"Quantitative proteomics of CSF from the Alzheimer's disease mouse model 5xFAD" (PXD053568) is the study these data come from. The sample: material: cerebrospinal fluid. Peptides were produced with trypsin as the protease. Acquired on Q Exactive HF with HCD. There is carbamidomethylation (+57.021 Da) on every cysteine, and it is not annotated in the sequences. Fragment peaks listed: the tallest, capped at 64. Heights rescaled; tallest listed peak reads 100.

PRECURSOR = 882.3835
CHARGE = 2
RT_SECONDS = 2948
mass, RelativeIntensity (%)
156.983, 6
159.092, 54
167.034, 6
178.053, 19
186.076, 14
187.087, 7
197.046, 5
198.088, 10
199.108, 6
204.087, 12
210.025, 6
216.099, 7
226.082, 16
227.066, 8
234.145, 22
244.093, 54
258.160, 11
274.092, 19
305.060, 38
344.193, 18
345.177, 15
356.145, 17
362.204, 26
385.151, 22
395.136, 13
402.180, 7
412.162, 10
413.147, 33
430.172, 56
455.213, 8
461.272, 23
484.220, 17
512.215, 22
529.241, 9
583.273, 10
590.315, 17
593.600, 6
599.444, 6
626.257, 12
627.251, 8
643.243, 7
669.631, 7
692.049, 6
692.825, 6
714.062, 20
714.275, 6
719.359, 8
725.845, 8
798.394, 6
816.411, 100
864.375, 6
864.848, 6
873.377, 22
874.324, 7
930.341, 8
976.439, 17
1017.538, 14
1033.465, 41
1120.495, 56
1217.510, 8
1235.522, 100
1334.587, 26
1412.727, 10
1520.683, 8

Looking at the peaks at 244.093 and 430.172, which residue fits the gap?
The separation is 186.079, consistent with tryptophan (W) at residue mass 186.079.

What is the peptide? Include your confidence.
QDWVDSGCPEEVQSK (confidence 99%)

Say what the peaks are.
159.09 is imm W; 216.10 is a2; 226.08 is b2-H2O; 227.07 is b2-NH3; 234.15 is y2; 244.09 is b2; 344.19 is y3-H2O; 345.18 is y3-NH3; 356.15 is int. PEE; 362.20 is y3; 402.18 is a3; 412.16 is b3-H2O; 413.15 is b3-NH3; 430.17 is b3; 455.21 is int. PEEV; 461.27 is y4; 512.22 is b4-NH3; 529.24 is b4; 583.27 is int. PEEVQ; 590.32 is y5; 626.26 is b5-H2O; 714.28 is b6-NH3; 719.36 is y6; 798.39 is y7-H2O; 816.41 is y7; 873.38 is precursor-H2O++; 930.34 is b8-H2O; 976.44 is y8; 1033.47 is y9; 1120.50 is y10; 1217.51 is y11-H2O; 1235.52 is y11; 1334.59 is y12; 1520.68 is y13

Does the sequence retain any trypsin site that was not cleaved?
No missed cleavages.

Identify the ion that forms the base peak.
The peak at m/z 1235.522 is assigned to y11, which represents the last 11 residues (DSGCPEEVQSK), charge 1+.